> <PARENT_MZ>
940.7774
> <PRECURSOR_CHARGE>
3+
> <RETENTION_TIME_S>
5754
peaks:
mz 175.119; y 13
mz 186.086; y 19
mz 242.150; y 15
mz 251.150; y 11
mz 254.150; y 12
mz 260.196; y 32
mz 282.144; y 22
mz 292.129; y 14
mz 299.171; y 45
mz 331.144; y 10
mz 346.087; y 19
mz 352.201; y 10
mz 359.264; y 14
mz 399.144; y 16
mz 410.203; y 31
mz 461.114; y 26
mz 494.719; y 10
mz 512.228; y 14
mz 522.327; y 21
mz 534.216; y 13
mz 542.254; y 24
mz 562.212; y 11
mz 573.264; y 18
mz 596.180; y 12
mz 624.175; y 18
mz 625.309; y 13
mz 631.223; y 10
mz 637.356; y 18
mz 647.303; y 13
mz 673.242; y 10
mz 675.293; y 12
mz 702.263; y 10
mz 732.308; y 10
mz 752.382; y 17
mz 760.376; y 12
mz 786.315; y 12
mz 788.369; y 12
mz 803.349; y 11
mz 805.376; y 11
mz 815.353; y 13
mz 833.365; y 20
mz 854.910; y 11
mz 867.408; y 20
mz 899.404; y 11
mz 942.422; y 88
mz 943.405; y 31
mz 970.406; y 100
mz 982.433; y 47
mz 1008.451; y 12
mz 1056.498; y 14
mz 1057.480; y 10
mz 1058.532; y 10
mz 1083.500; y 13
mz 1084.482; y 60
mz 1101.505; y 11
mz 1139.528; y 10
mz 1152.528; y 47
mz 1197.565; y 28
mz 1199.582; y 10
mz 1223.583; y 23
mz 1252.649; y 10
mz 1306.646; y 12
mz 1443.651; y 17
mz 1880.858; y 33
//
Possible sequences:
  QGLQYC(cam)THLIYGYAGIDDDDYVLK (99%)
Calculated mass: 2819.3112 Da; Intensity explained: 61%; Bonds covered: 15 of 23; Protein: GH18 domain-containing protein (g.25229, A0A1B6GWC3); Observed mass: 2819.310 Da; Residues whose order the peaks leave open: Q1-G2, Y5-H8, I10-Y11, G12-Y13, G15-I16, L23-K24
Identified fragments: 186.086 = b2, 242.150 = int. LQ, 251.150 = int. HL, 260.196 = y2, 282.144 = b3-NH3, 292.129 = int. QY, 299.171 = b3, 346.087 = int. DDD, 359.264 = y3, 399.144 = int. C(cam)TH, 410.203 = b4-NH3, 461.114 = int. DDDD, 494.719 = b8^2, 512.228 = int. C(cam)THL, 522.327 = y4, 542.254 = b9-H2O^2, 573.264 = b5-NH3, 637.356 = y5, 732.308 = b6-H2O, 752.382 = y6, 833.365 = b7-H2O, 867.408 = y7, 970.406 = b8-H2O, 982.433 = y8, 1083.500 = b9-H2O, 1084.482 = b9-NH3, 1101.505 = b9, 1152.528 = y10, 1197.565 = y20^2, 1223.583 = y11, 1443.651 = y13

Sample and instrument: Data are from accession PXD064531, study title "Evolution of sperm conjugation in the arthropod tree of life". Experimental condition: organism: Cuerna striata; material: spermatostyles (pooled from several males); extract: SDS-PAGE gel slice, in-gel tryptic digest; fraction: gel slice 3. Cleaved with trypsin. Note that the instrument was Orbitrap Fusion Lumos.